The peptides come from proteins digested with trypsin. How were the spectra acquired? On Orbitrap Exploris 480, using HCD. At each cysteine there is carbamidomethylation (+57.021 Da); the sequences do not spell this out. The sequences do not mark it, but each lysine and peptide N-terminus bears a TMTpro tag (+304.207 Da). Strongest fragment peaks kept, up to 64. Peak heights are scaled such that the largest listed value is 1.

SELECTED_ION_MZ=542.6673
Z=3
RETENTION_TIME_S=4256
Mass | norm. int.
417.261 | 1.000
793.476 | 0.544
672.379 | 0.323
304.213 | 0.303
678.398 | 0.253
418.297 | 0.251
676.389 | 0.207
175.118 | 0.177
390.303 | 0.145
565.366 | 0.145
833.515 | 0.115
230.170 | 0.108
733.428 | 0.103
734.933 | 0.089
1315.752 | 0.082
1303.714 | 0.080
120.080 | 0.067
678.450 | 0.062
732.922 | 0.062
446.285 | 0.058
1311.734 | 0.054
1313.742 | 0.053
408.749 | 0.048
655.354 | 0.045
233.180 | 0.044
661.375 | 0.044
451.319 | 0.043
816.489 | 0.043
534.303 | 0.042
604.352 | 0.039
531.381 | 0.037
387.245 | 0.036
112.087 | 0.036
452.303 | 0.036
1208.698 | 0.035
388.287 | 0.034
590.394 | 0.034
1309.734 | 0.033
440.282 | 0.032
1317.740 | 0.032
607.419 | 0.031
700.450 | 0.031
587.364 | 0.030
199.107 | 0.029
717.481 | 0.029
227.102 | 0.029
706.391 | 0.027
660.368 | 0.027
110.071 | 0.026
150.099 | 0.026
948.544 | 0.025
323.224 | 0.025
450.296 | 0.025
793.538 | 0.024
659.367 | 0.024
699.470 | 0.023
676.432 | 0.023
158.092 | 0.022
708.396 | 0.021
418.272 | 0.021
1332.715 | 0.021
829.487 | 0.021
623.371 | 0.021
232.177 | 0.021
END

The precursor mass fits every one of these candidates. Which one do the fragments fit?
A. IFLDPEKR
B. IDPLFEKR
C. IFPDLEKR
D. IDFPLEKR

Candidate A, IFLDPEKR. Matched b and y ion counts: 11 for A, 5 for B, 6 for C and 5 for D.

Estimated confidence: almost certain
Labelled peaks: 417.261 [y4++]; 793.476 [b4]; 304.213 [y2++]; 418.297 [b1]; 175.118 [y1]; 390.303 [a1]; 565.366 [b2]; 833.515 [y4]; 120.080 [imm F]; 678.450 [b3]; 408.749 [y4-NH3++]; 816.489 [y4-NH3]; 112.087 [imm R-NH3]; 1208.698 [y7]; 590.394 [y2-NH3]; 607.419 [y2]; 199.107 [int(PE-CO)]; 227.102 [int(PE)]; 948.544 [y5]; 158.092 [y1-NH3]